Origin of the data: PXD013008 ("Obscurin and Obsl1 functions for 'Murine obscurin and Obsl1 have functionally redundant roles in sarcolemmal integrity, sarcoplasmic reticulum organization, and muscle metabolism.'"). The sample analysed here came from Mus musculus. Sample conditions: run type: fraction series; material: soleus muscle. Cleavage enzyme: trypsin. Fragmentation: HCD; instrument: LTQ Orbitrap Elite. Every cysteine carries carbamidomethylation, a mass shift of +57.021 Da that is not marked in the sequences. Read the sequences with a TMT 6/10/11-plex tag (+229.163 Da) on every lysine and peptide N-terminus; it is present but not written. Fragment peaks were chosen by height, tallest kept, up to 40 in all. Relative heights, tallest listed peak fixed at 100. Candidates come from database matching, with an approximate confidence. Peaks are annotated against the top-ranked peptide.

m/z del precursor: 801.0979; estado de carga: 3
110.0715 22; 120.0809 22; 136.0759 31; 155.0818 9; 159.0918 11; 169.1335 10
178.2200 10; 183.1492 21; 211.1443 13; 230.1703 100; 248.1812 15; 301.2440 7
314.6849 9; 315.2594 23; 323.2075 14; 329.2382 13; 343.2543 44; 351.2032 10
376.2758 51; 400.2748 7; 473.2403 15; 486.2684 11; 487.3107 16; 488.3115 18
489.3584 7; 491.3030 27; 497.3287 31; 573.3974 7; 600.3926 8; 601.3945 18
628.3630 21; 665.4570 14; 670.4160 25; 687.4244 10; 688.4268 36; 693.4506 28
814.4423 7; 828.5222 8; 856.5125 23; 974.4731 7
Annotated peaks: 376.2758 y1+, 491.3030 y2+, 628.3630 y3+, 314.6849 y3++, 814.4423 y4+, 974.4731 y5+, 343.2543 b1+, 497.3287 b3+, 693.4506 b5+, 856.5125 b6+, 315.2594 a1+, 665.4570 a5+, 828.5222 a6+, 155.0818 int(PG), 183.1492 int(PI-CO), 211.1443 int(PI), 351.2032 int(PGPV), 473.2403 int(PIFD), 110.0715 imm H, 120.0809 imm F, 136.0759 imm Y, 159.0918 imm W, 230.1703 cleaved tag
Candidates, best first: {"LPGPVYPIFDVCWHDK": 0.99}
Modified residues: only the fixed ones; Formula: C109[13C]8H171N23[15N]2O27S; Bond coverage: 9 of 15; Species: Mus musculus; Order taken from the database: P2-G3, P4-V5, P7-V11